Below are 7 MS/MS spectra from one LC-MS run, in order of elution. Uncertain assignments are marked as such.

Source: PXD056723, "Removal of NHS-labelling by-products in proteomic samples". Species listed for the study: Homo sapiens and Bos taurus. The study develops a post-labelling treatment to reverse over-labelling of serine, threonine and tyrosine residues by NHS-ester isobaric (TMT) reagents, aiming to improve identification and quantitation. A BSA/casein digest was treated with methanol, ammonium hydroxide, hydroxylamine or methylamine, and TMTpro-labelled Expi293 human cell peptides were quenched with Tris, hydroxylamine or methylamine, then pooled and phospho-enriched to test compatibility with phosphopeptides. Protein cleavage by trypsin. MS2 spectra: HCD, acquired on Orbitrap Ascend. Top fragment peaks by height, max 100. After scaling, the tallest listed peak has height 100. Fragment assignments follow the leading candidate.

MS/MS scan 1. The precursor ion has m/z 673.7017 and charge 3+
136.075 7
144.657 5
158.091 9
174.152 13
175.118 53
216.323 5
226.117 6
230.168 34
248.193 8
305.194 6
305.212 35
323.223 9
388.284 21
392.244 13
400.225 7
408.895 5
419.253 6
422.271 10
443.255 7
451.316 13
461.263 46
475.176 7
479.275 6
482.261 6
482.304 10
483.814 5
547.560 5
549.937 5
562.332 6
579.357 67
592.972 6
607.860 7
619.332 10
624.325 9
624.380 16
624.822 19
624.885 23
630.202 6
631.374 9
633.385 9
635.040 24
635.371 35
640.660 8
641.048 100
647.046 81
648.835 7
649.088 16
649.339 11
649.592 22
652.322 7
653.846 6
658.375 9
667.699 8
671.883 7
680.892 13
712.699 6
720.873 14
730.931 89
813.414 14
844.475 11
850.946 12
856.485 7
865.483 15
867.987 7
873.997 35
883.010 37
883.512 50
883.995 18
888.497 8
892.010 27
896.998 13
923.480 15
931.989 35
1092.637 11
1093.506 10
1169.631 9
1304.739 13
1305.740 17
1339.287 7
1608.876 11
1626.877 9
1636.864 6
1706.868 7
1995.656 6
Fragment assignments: y(1) +R at 175.118; y(4) +PPI at 482.304; y(5) +P at 579.357; y(7) +HQ at 844.475; y(10)(2+) +PSK[+304.2071] at 730.931; b(1) +[+304.2071]-S at 392.244; b(7)(2+) at 720.873; y(1)-NH3 at 158.091; y(5)-NH3 at 562.332; b(2)-H3PO4 at 461.263; b(6)-H3PO4(2+) at 607.860; b(7)-H3PO4(2+) at 671.883; b(11)-H3PO4(2+) at 873.997; precursor-H3PO4(3+) at 641.048; precursor-H2O(3+) at 667.699; tag ion at 305.212
Best candidate: [+304.2071]-SS[+79.9663]PSK[+304.2071]HQPPPIR (confidence 0.95)
Precursor error: -6.3 ppm; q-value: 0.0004

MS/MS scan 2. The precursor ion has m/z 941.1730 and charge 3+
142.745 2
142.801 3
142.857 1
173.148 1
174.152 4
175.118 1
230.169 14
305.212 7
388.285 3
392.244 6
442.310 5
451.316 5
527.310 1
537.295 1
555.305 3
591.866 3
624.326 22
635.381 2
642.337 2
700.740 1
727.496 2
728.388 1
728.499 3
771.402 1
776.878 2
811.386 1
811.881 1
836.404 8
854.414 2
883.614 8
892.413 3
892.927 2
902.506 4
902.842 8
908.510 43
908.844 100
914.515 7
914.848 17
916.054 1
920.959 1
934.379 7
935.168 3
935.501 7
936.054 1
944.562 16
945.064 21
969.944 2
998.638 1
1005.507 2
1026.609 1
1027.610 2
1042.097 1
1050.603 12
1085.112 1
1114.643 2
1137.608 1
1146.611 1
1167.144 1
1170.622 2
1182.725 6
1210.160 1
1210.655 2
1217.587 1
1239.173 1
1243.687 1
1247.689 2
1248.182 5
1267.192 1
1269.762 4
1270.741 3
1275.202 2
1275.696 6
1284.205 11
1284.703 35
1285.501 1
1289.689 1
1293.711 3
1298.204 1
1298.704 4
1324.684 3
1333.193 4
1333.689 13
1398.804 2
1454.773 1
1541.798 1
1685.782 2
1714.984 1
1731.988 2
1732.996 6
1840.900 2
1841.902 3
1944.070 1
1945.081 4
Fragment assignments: y(1) +K[+304.2071] at 451.316; y(2) +K[+304.2071] at 883.614; y(2)(2+) at 442.310; y(3) +D at 998.638; y(5) +PS at 1182.725; y(5)(2+) at 591.866; y(6) +S at 1269.762; y(6)(2+) at 635.381; y(7) +E at 1398.804; y(8)(2+) +K[+304.2071] at 916.054; y(9)(2+) +G at 944.562; y(11)(2+) +PD at 1050.603; y(11)(3+) at 700.740; b(1) +[+304.2071]-S at 392.244; b(2) +Y at 555.305; b(5) +S[+79.9663]PD at 934.379; b(8)(2+) +GK[+304.2071]E at 776.878; b(12)(2+) at 969.944; y(9)-NH3(2+) at 936.054; y(11)-NH3(2+) at 1042.097; y(12)-H3PO4(2+) at 1085.112; b(2)-H2O at 537.295; b(3)-H3PO4 at 624.326; b(5)-H3PO4 at 836.404; b(8)-H3PO4 at 1454.773; b(9)-H3PO4 at 1541.798; b(9)-H3PO4(2+) at 771.402; b(9)-H2O(2+) at 811.386; b(9)-NH3(2+) at 811.881; b(12)-H3PO4 at 1840.900; b(12)-H3PO4(2+) at 920.959; a(2) at 527.310; precursor-H3PO4(3+) at 908.510; precursor-H2O(3+) at 935.168; precursor-NH3(3+) at 935.501; tag ion at 305.212; precursor-H3PO4(3+) 13C at 908.844; y(9)(2+) 13C at 945.064; b(12)-H3PO4 13C at 1841.902
Best candidate: [+304.2071]-SYS[+79.9663]PDGK[+304.2071]ESPSDK[+304.2071]K[+304.2071] (confidence 0.99)
Precursor error: -2.9 ppm; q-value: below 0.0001

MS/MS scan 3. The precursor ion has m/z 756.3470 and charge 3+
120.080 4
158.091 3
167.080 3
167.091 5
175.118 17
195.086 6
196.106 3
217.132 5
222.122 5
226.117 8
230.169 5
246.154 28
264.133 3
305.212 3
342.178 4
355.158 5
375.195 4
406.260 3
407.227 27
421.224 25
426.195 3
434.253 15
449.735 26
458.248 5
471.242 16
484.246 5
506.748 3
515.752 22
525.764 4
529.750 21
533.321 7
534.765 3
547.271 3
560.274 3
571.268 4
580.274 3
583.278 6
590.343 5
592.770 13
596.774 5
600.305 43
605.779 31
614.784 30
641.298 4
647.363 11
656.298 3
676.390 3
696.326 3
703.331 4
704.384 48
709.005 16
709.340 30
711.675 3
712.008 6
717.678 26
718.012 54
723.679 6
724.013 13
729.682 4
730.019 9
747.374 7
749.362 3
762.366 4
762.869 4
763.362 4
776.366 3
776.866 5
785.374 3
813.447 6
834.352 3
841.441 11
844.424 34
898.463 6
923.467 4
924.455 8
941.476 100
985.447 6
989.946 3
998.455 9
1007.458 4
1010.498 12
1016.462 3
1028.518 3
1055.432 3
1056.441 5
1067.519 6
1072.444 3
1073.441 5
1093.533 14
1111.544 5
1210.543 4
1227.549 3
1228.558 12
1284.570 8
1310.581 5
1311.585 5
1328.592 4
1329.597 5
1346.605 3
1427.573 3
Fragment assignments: y(1) +R at 175.118; y(2) +A at 246.154; y(3) +E at 375.195; y(5) +PQ at 600.305; y(6) +F at 747.374; y(7) +P at 844.424; y(8) +P at 941.476; y(8)(2+) at 471.242; b(1) +[+304.2071]-E at 434.253; b(2) +V at 533.321; b(3) +G at 590.343; b(4) +G at 647.363; b(5) +G at 704.384; b(6) +H at 841.441; b(6)(2+) at 421.224; b(7) +G at 898.463; b(7)(2+) at 449.735; b(8)(2+) +C[+57.0215] at 529.750; b(9)(2+) +T at 580.274; b(13)(2+) at 834.352; y(1)-NH3 at 158.091; y(5)-NH3 at 583.278; y(8)-H2O at 923.467; y(8)-NH3 at 924.455; y(9)-H3PO4 at 1010.498; y(10)-H3PO4 at 1111.544; y(12)-H3PO4 at 1328.592; b(9)-H2O(2+) at 571.268; b(10)-H3PO4 at 1228.558; b(10)-H3PO4(2+) at 614.784; b(13)-H3PO4(2+) at 785.374; a(1) at 406.260; a(5) at 676.390; a(6) at 813.447; precursor-H3PO4(3+) at 723.679; internal GH-CO at 167.091; internal GH at 195.086; internal PQ at 226.117; internal PPF at 342.178; internal PQE at 355.158; internal PQEA at 426.195; internal PPFPQE at 696.326; imm(F) at 120.080; tag ion at 305.212; precursor-H3PO4(3+) 13C at 724.013; y(12)-H3PO4 13C at 1329.597
Best candidate: [+304.2071]-EVGGGHGC[+57.0215]TS[+79.9663]PPFPQEAR (confidence 0.85)
Precursor error: +1.3 ppm; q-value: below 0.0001

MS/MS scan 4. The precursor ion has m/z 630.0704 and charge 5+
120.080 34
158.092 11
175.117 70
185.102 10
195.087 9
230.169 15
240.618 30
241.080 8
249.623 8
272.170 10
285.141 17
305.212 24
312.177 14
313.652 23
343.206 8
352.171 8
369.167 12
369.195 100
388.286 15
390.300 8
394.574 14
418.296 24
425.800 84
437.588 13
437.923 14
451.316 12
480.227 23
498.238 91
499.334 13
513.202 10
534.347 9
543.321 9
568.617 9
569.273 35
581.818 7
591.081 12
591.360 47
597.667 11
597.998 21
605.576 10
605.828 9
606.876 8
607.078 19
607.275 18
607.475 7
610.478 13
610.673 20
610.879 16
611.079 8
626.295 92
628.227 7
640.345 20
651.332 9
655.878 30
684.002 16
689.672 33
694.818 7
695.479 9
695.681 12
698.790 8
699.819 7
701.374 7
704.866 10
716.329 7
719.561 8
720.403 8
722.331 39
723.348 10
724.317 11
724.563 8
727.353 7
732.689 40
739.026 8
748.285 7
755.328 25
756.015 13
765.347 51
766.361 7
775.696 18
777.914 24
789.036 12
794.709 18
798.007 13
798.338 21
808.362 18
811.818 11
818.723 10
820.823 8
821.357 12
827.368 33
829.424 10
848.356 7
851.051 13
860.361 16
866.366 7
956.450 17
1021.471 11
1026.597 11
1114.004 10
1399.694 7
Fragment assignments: y(1) +R at 175.117; y(2) +H at 312.177; y(3) +G at 369.195; y(3)(2+) at 185.102; y(4) +E at 498.238; y(4)(2+) at 249.623; y(5) +A at 569.273; y(5)(2+) at 285.141; y(6) +G at 626.295; y(6)(2+) at 313.652; b(1) +[+304.2071]-L at 418.296; b(2)(2+) +K[+304.2071] at 425.800; b(3)(2+) +F at 499.334; b(5)(2+) +S[+79.9663]D at 640.345; b(6)(2+) +E at 704.866; b(14)(3+) at 798.007; y(1)-NH3 at 158.092; y(3)-NH3 at 352.171; y(4)-H2O at 480.227; y(4)-H2O(2+) at 240.618; y(7)-H2O(2+) at 369.167; y(8)-H2O at 866.366; y(13)-H3PO4(2+) at 698.790; y(15)-H3PO4(2+) at 820.823; b(5)-H3PO4(2+) at 591.360; b(6)-H3PO4(2+) at 655.878; b(7)-H3PO4(2+) at 720.403; b(8)-H3PO4(2+) at 777.914; a(1) at 390.300; precursor-H3PO4(5+) at 610.478; internal GH at 195.087; imm(F) at 120.080; tag ion at 305.212; precursor-H3PO4(5+) 13C at 610.673; precursor-H3PO4(5+) 13C2 at 610.879; precursor-H3PO4(5+) 13C3 at 611.079; b(14)(3+) 13C at 798.338
Best candidate: [+304.2071]-LK[+304.2071]FS[+79.9663]DEEDGRDS[+79.9663]DEEGAEGHR (confidence 0.99)
Precursor error: -11.7 ppm; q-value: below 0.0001

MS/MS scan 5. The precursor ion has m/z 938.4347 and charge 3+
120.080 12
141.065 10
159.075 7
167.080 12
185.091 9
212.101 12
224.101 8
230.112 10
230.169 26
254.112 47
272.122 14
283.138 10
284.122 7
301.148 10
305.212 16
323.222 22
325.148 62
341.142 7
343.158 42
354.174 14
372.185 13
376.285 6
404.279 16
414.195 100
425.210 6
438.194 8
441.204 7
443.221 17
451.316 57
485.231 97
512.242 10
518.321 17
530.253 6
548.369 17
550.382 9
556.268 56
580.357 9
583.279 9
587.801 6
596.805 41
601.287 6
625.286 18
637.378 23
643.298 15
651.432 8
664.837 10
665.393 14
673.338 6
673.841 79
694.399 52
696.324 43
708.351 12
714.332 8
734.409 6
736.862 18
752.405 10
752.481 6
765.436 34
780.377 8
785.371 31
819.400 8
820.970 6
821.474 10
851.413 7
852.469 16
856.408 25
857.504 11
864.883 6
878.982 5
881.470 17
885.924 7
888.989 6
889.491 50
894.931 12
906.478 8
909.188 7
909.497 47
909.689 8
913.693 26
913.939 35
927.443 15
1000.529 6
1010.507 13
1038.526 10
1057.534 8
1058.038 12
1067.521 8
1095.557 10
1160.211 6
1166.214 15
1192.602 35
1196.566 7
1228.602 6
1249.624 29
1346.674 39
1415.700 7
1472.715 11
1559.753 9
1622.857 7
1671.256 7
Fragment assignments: y(1) +K[+304.2071] at 451.316; y(2) +E at 580.357; y(3) +G at 637.378; y(4) +G at 694.399; y(5) +A at 765.436; y(6) +S at 852.469; y(8) +EG at 1038.526; y(9) +G at 1095.557; y(10) +P at 1192.602; y(10)(2+) at 596.805; y(11) +G at 1249.624; y(12) +P at 1346.674; y(12)(2+) at 673.841; y(16)(2+) at 864.883; b(2) +[+42.0106]-AA at 185.091; b(3) +S at 272.122; b(4) +A at 343.158; b(5) +A at 414.195; b(6) +A at 485.231; b(7) +A at 556.268; b(8) +S at 643.298; b(9) +A at 714.332; b(10) +A at 785.371; b(11) +A at 856.408; b(12) +A at 927.443; y(10)-H2O(2+) at 587.801; y(12)-H2O(2+) at 664.837; y(13)-H3PO4 at 1415.700; y(13)-H3PO4(2+) at 708.351; y(14)-H3PO4 at 1472.715; y(14)-H3PO4(2+) at 736.862; y(15)-H3PO4 at 1559.753; y(15)-H3PO4(2+) at 780.377; y(17)-H3PO4(2+) at 851.413; y(18)-H3PO4(2+) at 894.931; b(2)-H2O at 167.080; b(3)-H2O at 254.112; b(4)-H2O at 325.148; b(8)-H2O at 625.286; b(9)-H2O at 696.324; internal AS-H2O at 141.065; internal AS at 159.075; internal GPG at 212.101; internal ASA at 230.112; internal PGE at 284.122; internal ASAA at 301.148; internal GPGE at 341.142; internal PGPGE at 438.194; tag ion at 305.212
Best candidate: [+42.0106]-AASAAAASAAAASAASGS[+79.9663]PGPGEGSAGGEK[+304.2071] (confidence 0.98)
Precursor error: -0.5 ppm; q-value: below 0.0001

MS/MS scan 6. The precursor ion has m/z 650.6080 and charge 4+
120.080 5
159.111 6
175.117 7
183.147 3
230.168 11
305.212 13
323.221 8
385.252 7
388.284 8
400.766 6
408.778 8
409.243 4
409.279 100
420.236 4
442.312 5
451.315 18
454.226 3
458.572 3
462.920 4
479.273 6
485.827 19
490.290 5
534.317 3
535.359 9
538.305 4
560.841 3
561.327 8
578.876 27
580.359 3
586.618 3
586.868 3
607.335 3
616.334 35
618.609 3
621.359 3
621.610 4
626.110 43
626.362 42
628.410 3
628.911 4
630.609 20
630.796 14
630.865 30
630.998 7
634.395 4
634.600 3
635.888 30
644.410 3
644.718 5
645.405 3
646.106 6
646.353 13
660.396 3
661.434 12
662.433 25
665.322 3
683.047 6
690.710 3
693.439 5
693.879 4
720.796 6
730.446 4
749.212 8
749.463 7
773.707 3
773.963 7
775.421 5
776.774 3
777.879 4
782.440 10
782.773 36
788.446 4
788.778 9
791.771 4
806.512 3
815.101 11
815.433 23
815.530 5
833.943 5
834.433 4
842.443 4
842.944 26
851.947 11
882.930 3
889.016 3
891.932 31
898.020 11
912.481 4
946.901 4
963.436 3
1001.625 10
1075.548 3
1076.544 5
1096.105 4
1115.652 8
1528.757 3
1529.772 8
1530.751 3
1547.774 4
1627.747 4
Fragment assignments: y(1) +K[+304.2071] at 451.315; y(4)(2+) +PLR at 409.279; y(8)(2+) at 635.888; b(2) +[+304.2071]-TQ at 534.317; b(7)(2+) at 538.305; b(9)(2+) +SS[+79.9663] at 665.322; b(11)(2+) +PQ at 777.879; b(13)(2+) +LD at 891.932; y(4)-NH3(2+) at 400.766; b(9)-H3PO4(2+) at 616.334; b(13)-H3PO4(2+) at 842.944; b(13)-H2O(2+) at 882.930; precursor-H3PO4(4+) at 626.110; precursor-H2O(4+) at 646.106; precursor-NH3(4+) at 646.353; internal PQLD at 454.226; tag ion at 305.212; precursor-H3PO4(4+) 13C at 626.362
Best candidate: [+304.2071]-TQLSQGRSS[+79.9663]PQLDPLRK[+304.2071] (confidence 0.80); [+304.2071]-TQLSQGRS[+79.9663]SPQLDPLRK[+304.2071] (confidence 0.05)
The doubt is over which residue is modified.

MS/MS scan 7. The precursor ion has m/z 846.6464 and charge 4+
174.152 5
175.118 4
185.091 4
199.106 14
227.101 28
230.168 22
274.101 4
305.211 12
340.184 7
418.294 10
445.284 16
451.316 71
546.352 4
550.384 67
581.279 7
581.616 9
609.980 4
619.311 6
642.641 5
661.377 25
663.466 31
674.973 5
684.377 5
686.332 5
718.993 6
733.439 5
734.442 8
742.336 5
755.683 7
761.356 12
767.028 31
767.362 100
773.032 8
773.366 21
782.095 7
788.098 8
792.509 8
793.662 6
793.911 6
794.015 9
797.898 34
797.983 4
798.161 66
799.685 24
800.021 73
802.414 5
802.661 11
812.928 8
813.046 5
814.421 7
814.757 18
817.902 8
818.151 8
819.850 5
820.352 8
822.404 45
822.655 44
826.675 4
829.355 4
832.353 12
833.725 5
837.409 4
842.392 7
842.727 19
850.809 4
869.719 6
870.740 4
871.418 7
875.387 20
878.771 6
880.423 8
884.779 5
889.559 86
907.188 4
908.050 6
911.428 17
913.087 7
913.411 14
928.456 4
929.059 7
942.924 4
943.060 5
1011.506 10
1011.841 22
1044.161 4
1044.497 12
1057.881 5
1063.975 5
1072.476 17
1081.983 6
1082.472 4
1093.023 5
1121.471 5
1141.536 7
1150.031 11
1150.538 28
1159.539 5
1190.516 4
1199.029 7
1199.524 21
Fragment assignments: y(1) +K[+304.2071] at 451.316; y(2) +V at 550.384; y(3) +I at 663.466; y(4) +E at 792.509; y(5) +P at 889.559; y(5)(2+) at 445.284; b(1) +[+304.2071]-L at 418.294; b(3) +GA at 546.352; b(4) +D at 661.377; b(14)-H3PO4(2+) at 880.423; b(20)-H3PO4(2+) at 1199.029; precursor-NH3(4+) at 842.392; internal PEI at 340.184; tag ion at 305.211
Best candidate: [+304.2071]-LGADES[+79.9663]EEEGRRGSLS[+79.9663]NAGDPEIVK[+304.2071] (confidence 0.65); [+304.2071]-LGADESEEEGRRGS[+79.9663]LS[+79.9663]NAGDPEIVK[+304.2071] (confidence 0.15); [+304.2071]-LGADES[+79.9663]EEEGRRGS[+79.9663]LSNAGDPEIVK[+304.2071] (confidence 0.10)
The doubt is over which residue is modified.